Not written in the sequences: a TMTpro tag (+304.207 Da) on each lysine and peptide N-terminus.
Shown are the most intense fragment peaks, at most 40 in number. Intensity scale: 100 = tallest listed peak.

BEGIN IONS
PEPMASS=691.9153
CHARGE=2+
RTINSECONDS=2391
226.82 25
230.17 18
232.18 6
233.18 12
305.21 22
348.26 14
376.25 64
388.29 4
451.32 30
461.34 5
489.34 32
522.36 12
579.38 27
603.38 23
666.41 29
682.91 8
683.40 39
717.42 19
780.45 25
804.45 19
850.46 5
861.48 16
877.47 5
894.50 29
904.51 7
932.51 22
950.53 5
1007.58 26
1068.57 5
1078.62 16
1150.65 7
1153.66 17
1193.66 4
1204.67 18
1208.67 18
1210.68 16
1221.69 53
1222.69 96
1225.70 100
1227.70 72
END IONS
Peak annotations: 451.32 y1 +K, 522.36 y2 +A, 579.38 y3 +G, 666.41 y4 +S, 780.45 y5 +N, 894.50 y6 +N, 1007.58 y7 +L, 376.25 b1 +A, 489.34 b2 +L, 603.38 b3 +N, 717.42 b4 +N, 804.45 b5 +S, 861.48 b6 +G, 932.51 b7 +A, 877.47 y6-NH3, 348.26 a1, 461.34 a2, 904.51 a7, 682.91 parent-H2O^2, 683.40 parent-NH3^2, 305.21 intact tag
Candidate: ALNNSGAK (99%)
Modifications: only the fixed ones; Share of listed intensity explained: 49%; Cleavages seen: 7 of 7; Protein match: histidine kinase (Bd3359, Q6MI20); Species: Bdellovibrio bacteriovorus; Precursor neutral mass: 1381.816 Da; Residues whose order the peaks leave open: none

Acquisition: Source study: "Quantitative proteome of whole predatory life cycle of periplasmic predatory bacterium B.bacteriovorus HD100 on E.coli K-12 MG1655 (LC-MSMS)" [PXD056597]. The origin of the sample is Bdellovibrio bacteriovorus HD100. Sample details: strain: HD100 and K-12 MG1655; material: cell pellet; genotype: wild type; medium: Ca/HEPES buffer. The protease used was trypsin. Data were collected on Orbitrap Fusion Lumos.